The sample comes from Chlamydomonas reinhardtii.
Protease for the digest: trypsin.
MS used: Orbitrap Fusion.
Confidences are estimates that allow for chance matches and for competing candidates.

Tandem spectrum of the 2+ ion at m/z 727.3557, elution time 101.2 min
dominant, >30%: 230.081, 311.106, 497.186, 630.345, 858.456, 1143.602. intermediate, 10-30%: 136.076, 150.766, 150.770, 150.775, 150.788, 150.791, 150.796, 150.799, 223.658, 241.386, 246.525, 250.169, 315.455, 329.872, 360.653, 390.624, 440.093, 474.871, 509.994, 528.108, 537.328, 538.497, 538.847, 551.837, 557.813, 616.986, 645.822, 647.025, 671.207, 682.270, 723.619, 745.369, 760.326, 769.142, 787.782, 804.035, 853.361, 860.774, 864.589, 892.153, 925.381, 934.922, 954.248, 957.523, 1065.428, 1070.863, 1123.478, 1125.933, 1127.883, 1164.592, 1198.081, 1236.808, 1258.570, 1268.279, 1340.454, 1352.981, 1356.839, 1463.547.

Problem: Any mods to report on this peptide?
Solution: Yes, the peptide carries oxidation on M2.

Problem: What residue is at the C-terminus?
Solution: Lysine, symbol K.

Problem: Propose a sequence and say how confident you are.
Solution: YM[+15.9949]WVLDPIDGTK (high, 99%)

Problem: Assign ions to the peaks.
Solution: 630.345 [y6]; 1143.602 [y10]; 858.456 [y8]; 311.106 [b2]; 497.186 [b3]; 957.523 [y9]; 745.369 [y7]; 136.076 [imm(Y)]; 645.822 [y11 2+]

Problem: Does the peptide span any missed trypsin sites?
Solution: It has none.

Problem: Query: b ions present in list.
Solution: b2 and b3.

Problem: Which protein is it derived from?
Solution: histidinol-phosphatase (CHLRE_17g723550v5, A8J6J4), residues 119 to 130.

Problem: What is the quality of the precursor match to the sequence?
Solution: The error is +0.6 ppm relative to the theoretical m/z of 727.3552.